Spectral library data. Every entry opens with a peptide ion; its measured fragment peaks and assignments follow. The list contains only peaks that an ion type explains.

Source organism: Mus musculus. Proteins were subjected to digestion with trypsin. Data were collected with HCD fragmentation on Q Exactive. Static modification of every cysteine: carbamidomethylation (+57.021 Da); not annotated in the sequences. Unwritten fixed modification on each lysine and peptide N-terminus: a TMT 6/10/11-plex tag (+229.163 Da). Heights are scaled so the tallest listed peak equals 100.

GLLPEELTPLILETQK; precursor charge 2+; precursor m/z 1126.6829
183.150 (5.4) [int(LP-CO)]; 199.108 (5.1) [int(TP)]; 211.144 (7.9) [int(LP)]; 227.103 (6.9) [int(PE)]; 230.170 (50.5) [tag ion]
243.134 (2.1) [int(EL)]; 259.197 (11.4) [a1]; 287.192 (59.5) [b1]; 312.192 (2.0) [int(LTP)]; 324.229 (3.7) [int(LLP)]
356.146 (8.8) [int(PEE)]; 372.281 (55.3) [a2]; 376.276 (19.6) [y1]; 400.276 (100.0) [b2]; 469.230 (4.3) [int(LPEE)]
485.366 (24.7) [a3]; 487.308 (2.9) [y2-NH3]; 504.334 (8.1) [y2]; 513.361 (62.3) [b3]; 570.277 (1.8) [int(PEELT)]
605.382 (16.9) [y3]; 711.459 (2.7) [a5]; 716.415 (1.8) [y4-H2O]; 734.426 (9.9) [y4]; 739.454 (5.2) [b5]
840.502 (4.2) [a6]; 847.509 (9.3) [y5]; 868.499 (14.4) [b6]; 953.586 (2.7) [a7]; 960.595 (3.4) [y6]
981.584 (7.1) [b7]; 1064.617 (1.7) [b8-H2O]; 1082.627 (5.7) [b8]; 1170.731 (12.5) [y8]; 1271.772 (2.6) [y9]
1739.994 (3.7) [y13]
Assignment confidence: 0.99

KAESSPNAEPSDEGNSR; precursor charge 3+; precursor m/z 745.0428
158.093 (7.5) [y1-NH3]; 175.119 (13.8) [y1]; 212.103 (20.7) [int(PN)]; 230.171 (25.3) [tag ion]; 283.141 (14.1) [int(PNA)]
294.218 (9.3) [b1++]; 300.120 (10.3) [int(PSD)]; 394.258 (44.9) [b3++]; 431.189 (10.0) [y8++]; 433.216 (41.0) [y4]
437.774 (37.9) [b4++]; 472.286 (14.2) [b5-H2O++]; 481.290 (36.9) [b5++]; 544.249 (11.2) [y5-H2O]; 562.259 (74.8) [y5]
586.838 (98.4) [b7++]; 587.427 (13.5) [b1]; 622.357 (35.3) [b8++]; 677.285 (12.0) [y6]; 678.367 (7.1) [b9-NH3++]
686.877 (28.0) [b9++]; 764.318 (16.3) [y7]; 787.508 (12.6) [b3]; 843.355 (6.5) [y8-H2O]; 844.353 (7.0) [y8-H2O iso1]
861.371 (100.0) [y8]; 874.543 (9.2) [b4]; 933.577 (15.6) [a5]; 943.562 (10.1) [b5-H2O]; 961.572 (12.6) [b5]
990.411 (6.7) [y9]; 1061.452 (9.4) [y10]
Assignment confidence: 0.99

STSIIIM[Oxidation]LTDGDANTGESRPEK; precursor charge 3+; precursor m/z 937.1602
230.170 (93.4) [tag ion]; 261.127 (5.3) [int(IM[Oxidation])]; 289.208 (11.3) [a1]; 317.203 (24.5) [b1]; 376.276 (37.6) [y1]
379.740 (5.9) [y4++]; 390.255 (7.3) [a2]; 418.250 (18.5) [b2]; 423.256 (45.6) [y5++]; 477.288 (12.8) [a3]
487.273 (15.2) [b3-H2O]; 505.283 (64.1) [b3]; 516.288 (9.3) [y7++]; 566.812 (7.1) [y8++]; 590.372 (31.8) [a4]
600.356 (20.1) [b4-H2O]; 602.372 (56.1) [y3]; 618.367 (94.3) [b4]; 623.834 (6.1) [y9++]; 650.844 (5.9) [y10-NH3++]
659.352 (100.0) [y10++]; 703.455 (10.8) [a5]; 731.451 (91.7) [b5]; 745.377 (65.0) [y12++]; 802.890 (6.5) [y13++]
816.540 (12.1) [a6]; 844.535 (45.8) [b6]; 853.416 (7.6) [y14++]; 909.957 (7.1) [y15++]; 915.829 (51.5) [precursor-CH4SO+++]
927.573 (19.0) [b7-CH4SO]; 1031.566 (8.8) [y7]; 1040.655 (5.3) [b8-CH4SO]; 1256.731 (7.5) [b10-CH4SO]; 1317.702 (8.1) [y10]
1489.748 (6.1) [y12]
Assignment confidence: 0.99

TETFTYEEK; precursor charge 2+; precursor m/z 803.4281
136.076 (9.0) [Imm-Y]; 230.171 (100.0) [tag ion]; 303.224 (7.8) [a1]; 331.218 (13.0) [b1]; 376.276 (39.6) [y1]
432.267 (7.9) [a2]; 460.265 (17.6) [b2]; 487.306 (3.8) [y2-H2O]; 505.319 (23.8) [y2]; 533.314 (4.9) [a3]
561.309 (14.4) [b3]; 634.361 (10.4) [y3]; 680.386 (5.1) [a4]; 708.378 (8.1) [b4]; 791.416 (5.5) [b5-H2O]
794.418 (4.3) [precursor-H2O++]; 797.424 (7.3) [y4]; 809.426 (10.0) [b5]; 898.473 (9.1) [y5]; 954.480 (3.2) [b6-H2O]
972.491 (4.5) [b6]; 1045.541 (4.0) [y6]; 1101.526 (5.1) [b7]; 1146.587 (4.6) [y7]
Assignment confidence: 0.99

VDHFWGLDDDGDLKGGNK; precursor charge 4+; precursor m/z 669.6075
110.072 (36.6) [Imm-H]; 120.081 (79.7) [Imm-F]; 159.092 (40.0) [Imm-W]; 230.171 (100.0) [tag ion]; 291.166 (20.8) [b3++]
301.244 (7.5) [a1]; 329.239 (12.3) [b1]; 364.700 (9.7) [b4++]; 376.276 (41.3) [y1]; 444.267 (79.5) [b2]
481.311 (3.7) [y5++]; 486.251 (18.0) [b6++]; 486.752 (18.9) [b6++ iso1]; 490.320 (3.6) [y2]; 537.857 (34.1) [y6++]
553.330 (16.7) [a3]; 581.325 (72.8) [b3]; 623.882 (19.5) [y8++]; 681.393 (12.1) [y9++]; 700.398 (13.7) [a4]
728.393 (16.8) [b4]; 738.907 (6.5) [y10++]; 881.470 (8.9) [y13++]; 881.974 (11.0) [y13++ iso1]
Assignment confidence: 0.99

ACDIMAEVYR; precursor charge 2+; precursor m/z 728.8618
102.056 (8.1) [Imm-E]; 104.053 (8.0) [Imm-M]; 112.087 (7.7) [Imm-R-NH3]; 136.076 (29.5) [Imm-Y]; 157.109 (3.4) [y1-H2O]
158.093 (20.4) [y1-NH3]; 173.092 (3.4) [int(AE-CO)]; 175.119 (61.0) [y1]; 201.087 (6.8) [int(AE)]; 203.085 (3.6) [int(MA)]
230.170 (100.0) [tag ion]; 273.213 (16.8) [a1]; 276.065 (5.9) [int(CD)]; 301.208 (17.8) [b1]; 321.156 (16.9) [y2-NH3]
332.128 (5.1) [int(MAE)]; 338.182 (7.3) [y2]; 389.149 (3.4) [int(CDI)]; 420.225 (4.1) [y3-NH3]; 433.245 (4.7) [a2]
437.251 (17.8) [y3]; 461.239 (10.4) [b2]; 566.294 (8.1) [y4]; 576.266 (68.0) [b3]; 637.331 (5.1) [y5]
689.349 (35.4) [b4]; 768.372 (5.2) [y6]; 820.391 (24.5) [b5]; 881.456 (35.4) [y7]; 891.427 (19.3) [b6]
992.475 (5.1) [a7]; 1020.469 (25.8) [b7]; 1119.544 (5.0) [b8]; 1156.505 (4.8) [y9]
Assignment confidence: 0.99